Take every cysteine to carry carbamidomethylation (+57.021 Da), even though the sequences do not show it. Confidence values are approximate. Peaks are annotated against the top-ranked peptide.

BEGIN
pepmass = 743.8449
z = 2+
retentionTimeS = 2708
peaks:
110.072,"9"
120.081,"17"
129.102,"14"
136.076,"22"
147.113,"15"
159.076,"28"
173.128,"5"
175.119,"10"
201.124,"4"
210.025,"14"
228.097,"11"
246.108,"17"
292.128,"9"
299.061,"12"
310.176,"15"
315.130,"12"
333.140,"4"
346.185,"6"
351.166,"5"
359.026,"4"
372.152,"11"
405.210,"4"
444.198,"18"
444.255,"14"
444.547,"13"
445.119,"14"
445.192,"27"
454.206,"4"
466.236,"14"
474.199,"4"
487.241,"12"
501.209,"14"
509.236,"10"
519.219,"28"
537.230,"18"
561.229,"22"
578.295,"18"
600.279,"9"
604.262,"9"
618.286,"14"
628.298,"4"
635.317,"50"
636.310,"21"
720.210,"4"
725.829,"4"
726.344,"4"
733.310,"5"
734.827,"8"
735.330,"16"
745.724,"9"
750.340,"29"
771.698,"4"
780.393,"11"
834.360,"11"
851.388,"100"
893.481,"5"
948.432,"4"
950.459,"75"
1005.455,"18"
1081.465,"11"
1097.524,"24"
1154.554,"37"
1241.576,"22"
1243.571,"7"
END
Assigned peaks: 147.113 (y1 +K), 310.176 (y2 +Y), 578.295 (y5 +PGN), 635.317 (y6 +G), 750.340 (y7 +D), 851.388 (y8 +T), 950.459 (y9 +V), 1097.524 (y10 +F), 1154.554 (y11 +G), 1241.576 (y12 +S), 159.076 (b2 +TG), 246.108 (b3 +S), 333.140 (b4 +S), 537.230 (b6 +GF), 129.102 (y1-H2O), 733.310 (y7-NH3), 228.097 (b3-H2O), 315.130 (b4-H2O), 372.152 (b5-H2O), 519.219 (b6-H2O), 618.286 (b7-H2O), 834.360 (b9-H2O), 509.236 (a6), 735.330 (prec-NH3 2+), 173.128 (int. VT-CO), 201.124 (int. VT), 292.128 (int. SGF), 405.210 (int. GFVT), 120.081 (F immonium), 136.076 (Y immonium)
Matches:
  TGSSGFVTDGPGNYK: almost certain
Mods: none
Elemental formula: C64H95N17O24
Monoisotopic mass: 1485.6736 Da
Precursor error: +1.1 ppm
Share of listed intensity explained: 65%
Cleavages seen: 11 of 14
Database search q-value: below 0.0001
Protein: Attractin (ATRN, O75882)
Organism: Homo sapiens
Neutral mass: 1485.675 Da
Termini: one end was not made by the enzyme

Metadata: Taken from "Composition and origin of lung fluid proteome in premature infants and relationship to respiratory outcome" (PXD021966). The sample comes from Homo sapiens. Conditions of this sample: material: tracheal aspirate; clinical group: intubated premature infant with lung injury. Digestion protease: trypsin. Acquisition details: instrument Q Exactive, fragmentation HCD.